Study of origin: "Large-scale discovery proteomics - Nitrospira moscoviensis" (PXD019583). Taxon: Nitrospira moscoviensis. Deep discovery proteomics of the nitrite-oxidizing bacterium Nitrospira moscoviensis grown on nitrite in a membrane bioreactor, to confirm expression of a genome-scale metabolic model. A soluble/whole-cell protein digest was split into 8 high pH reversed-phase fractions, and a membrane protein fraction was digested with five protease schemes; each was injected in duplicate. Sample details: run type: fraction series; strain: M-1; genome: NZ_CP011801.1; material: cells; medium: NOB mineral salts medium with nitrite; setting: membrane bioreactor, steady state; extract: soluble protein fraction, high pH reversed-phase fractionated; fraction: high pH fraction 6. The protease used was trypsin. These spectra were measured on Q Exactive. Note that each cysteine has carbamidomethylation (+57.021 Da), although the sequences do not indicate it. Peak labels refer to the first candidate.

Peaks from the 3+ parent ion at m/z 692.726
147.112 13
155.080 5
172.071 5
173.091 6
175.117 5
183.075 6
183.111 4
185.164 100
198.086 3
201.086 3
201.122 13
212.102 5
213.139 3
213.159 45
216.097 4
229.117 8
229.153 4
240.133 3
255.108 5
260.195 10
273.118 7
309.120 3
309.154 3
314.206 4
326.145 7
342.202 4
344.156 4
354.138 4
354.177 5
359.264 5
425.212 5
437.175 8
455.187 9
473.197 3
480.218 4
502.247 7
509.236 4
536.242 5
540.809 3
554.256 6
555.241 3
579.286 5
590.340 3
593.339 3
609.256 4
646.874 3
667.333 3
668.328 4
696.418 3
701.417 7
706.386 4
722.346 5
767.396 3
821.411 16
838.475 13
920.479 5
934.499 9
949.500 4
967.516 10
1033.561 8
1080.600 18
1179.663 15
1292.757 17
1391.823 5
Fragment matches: 147.112 = y1 +K, 260.195 = y2 +I, 359.264 = y3 +V, 701.417 = y6 +NLD, 838.475 = y7 +H, 967.516 = y8 +E, 1080.600 = y9 +I, 540.809 = y9^2, 1179.663 = y10 +V, 590.340 = y10^2, 1292.757 = y11 +L, 646.874 = y11^2, 1391.823 = y12 +V, 696.418 = y12^2, 213.159 = b2 +LV, 342.202 = b3 +E, 949.500 = y8-H2O, 667.333 = b7-H2O, 668.328 = b7-NH3, 767.396 = b8-NH3, 185.164 = a2, 314.206 = a3, 172.071 = internal-GN, 173.091 = internal-EA-CO, 183.075 = internal-EA-H2O, 183.111 = internal-TV-H2O, 198.086 = internal-NT-H2O, 201.086 = internal-EA, 201.122 = internal-TV, 216.097 = internal-NT, 229.117 = internal-VE, 255.108 = internal-GNT-H2O, 273.118 = internal-GNT, 344.156 = internal-AGNT, 480.218 = internal-HNLD
Putative peptide: LVEAGNTVLVIEHNLDVIK - secure
Modifications: none; Bonds covered: 12 of 18; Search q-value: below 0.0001; Protein: UvrABC system protein A (uvrA, A0A0K2G7P1); Species: Nitrospira moscoviensis; Stretches of unproven order: L1-V2, A4-T7, N14-D16